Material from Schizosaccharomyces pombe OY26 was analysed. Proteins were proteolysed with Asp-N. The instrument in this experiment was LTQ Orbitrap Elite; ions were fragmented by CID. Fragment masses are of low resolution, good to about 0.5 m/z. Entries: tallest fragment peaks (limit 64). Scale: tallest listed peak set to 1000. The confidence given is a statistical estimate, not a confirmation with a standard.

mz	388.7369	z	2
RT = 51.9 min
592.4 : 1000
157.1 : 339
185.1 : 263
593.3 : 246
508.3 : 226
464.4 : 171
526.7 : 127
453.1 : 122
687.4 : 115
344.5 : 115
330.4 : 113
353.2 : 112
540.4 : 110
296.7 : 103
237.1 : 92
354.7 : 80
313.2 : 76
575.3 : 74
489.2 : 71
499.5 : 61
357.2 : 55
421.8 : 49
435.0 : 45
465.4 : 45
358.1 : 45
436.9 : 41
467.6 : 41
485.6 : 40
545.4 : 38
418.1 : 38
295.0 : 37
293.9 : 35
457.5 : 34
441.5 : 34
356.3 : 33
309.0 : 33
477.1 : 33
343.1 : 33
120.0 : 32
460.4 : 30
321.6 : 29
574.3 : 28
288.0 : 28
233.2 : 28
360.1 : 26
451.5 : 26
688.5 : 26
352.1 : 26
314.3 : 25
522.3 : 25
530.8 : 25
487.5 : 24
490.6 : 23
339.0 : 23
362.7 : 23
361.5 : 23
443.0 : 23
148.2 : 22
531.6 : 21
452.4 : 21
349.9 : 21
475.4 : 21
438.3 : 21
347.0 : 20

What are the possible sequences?
AIQKVFA (0.99)

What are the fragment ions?
237.1 (y2), 464.4 (y4), 592.4 (y5), 296.7 (y5^2+), 353.2 (y6^2+), 185.1 (b2), 313.2 (b3), 540.4 (b5), 687.4 (b6), 575.3 (y5-NH3), 157.1 (a2), 120.0 (immonium F), 465.4 (y4 isotope), 593.3 (y5 isotope)

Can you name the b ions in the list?
b2, b3, b5 and b6.

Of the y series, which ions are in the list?
y2, y4, y5 and y6.